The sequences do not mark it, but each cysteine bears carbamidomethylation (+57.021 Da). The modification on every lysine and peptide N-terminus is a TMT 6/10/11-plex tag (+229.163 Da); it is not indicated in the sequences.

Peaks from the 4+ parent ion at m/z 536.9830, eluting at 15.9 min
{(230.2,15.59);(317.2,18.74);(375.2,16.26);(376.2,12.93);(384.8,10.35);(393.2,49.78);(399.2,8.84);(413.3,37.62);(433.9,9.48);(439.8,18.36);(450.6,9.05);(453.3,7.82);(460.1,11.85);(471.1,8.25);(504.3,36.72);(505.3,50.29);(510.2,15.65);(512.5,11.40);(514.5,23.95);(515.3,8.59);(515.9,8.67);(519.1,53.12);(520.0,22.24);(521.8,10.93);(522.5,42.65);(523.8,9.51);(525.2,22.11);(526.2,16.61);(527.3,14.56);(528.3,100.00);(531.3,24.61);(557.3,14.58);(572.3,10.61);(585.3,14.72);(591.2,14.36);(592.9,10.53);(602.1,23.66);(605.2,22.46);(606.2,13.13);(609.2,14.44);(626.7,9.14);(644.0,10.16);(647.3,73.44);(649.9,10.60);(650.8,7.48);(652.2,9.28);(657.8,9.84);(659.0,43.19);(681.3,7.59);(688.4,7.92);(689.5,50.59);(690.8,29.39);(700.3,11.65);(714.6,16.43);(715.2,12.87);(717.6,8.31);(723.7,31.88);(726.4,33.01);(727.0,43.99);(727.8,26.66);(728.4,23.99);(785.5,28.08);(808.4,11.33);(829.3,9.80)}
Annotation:
- 375.2: y3
- 504.3: y4
- 605.2: y5
- 453.3: y7++
- 521.8: y8++
- 602.1: y9++
- 659.0: y10++
- 723.7: y11++
- 393.2: b1
- 700.3: b3
- 829.3: b4
- 689.5: b8++
Putative peptide: YFCENCHHYTEAER (very high, 99%)
PTMs: only the fixed ones; Calculated mass: 2143.9043 Da; Cleavages seen: 10 of 13; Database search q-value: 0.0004; Residues whose order the peaks leave open: F2-C3, A12-R14

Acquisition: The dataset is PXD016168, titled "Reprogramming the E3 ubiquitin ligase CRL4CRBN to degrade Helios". Organism: Homo sapiens. Sample conditions: run type: fraction series; strain: Jurkat; material: cells; health: T-cell acute lymphoblastic leukemia cell line; time: 4 hours; tmt channels: vehicle (DMSO) x3, ALV1 1 µM, ALV2 1 µM; fraction: 1. Enzymatic digestion was performed using trypsin. Setup: Orbitrap Fusion Lumos, CID. Fragment masses are of low resolution, good to about 0.5 m/z.